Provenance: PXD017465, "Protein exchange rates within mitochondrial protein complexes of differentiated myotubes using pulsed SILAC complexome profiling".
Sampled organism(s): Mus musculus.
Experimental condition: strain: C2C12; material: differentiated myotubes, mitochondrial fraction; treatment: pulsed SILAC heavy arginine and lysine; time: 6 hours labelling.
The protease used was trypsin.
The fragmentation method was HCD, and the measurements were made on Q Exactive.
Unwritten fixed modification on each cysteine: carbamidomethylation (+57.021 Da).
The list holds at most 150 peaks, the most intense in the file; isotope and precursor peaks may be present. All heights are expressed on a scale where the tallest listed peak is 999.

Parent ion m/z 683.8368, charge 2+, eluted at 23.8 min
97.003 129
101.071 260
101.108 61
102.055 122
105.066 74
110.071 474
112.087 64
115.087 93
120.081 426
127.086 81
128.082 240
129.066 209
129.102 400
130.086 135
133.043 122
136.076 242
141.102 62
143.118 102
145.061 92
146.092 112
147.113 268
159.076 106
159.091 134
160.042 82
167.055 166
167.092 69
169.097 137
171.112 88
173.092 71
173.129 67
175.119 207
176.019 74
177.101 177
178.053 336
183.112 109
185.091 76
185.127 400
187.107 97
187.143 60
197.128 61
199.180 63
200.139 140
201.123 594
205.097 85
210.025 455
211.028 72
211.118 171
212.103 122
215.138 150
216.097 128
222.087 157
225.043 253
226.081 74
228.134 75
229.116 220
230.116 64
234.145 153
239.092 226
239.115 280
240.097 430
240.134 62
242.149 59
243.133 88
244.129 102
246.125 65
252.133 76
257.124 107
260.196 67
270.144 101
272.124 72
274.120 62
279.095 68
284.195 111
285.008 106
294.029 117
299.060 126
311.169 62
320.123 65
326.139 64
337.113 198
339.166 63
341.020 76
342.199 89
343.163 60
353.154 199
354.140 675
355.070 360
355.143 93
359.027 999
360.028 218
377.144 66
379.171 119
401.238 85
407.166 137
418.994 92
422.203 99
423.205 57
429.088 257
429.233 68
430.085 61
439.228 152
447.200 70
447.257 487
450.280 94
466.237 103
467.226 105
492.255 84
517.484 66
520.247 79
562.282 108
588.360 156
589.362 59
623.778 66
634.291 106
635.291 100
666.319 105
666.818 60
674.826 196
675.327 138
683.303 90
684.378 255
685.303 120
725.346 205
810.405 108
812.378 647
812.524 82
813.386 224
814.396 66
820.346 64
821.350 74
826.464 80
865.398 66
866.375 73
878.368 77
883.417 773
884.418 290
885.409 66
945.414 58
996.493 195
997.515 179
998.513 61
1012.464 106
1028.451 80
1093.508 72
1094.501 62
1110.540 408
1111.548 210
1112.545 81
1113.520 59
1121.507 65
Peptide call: QQNLASYDYVR[+10.0083] (secure, 99%)
Calculated mass: 1365.6552 Da
Precursor mass error: +2.8 ppm
Bond coverage: 9 of 10
Taxon: Mus musculus
Peak identities: [(101.071, "a1"), (136.076, "imm(Y)"), (185.127, "y1"), (239.115, "b2-18"), (240.097, "b2-17"), (257.124, "b2"), (284.195, "y2"), (353.154, "b3-18"), (354.140, "b3-17"), (355.143, "b3-17 iso1"), (447.257, "y3"), (466.237, "b4-18"), (467.226, "b4-17"), (562.282, "y4"), (674.826, "precursor-18^2"), (675.327, "precursor-18^2 iso1"), (725.346, "y5"), (812.378, "y6"), (813.386, "y6 iso1"), (814.396, "y6 iso2"), (865.398, "y7-18"), (883.417, "y7"), (884.418, "y7 iso1"), (996.493, "y8"), (1093.508, "y9-17"), (1110.540, "y9"), (1111.548, "y9 iso1"), (1112.545, "y9 iso2")]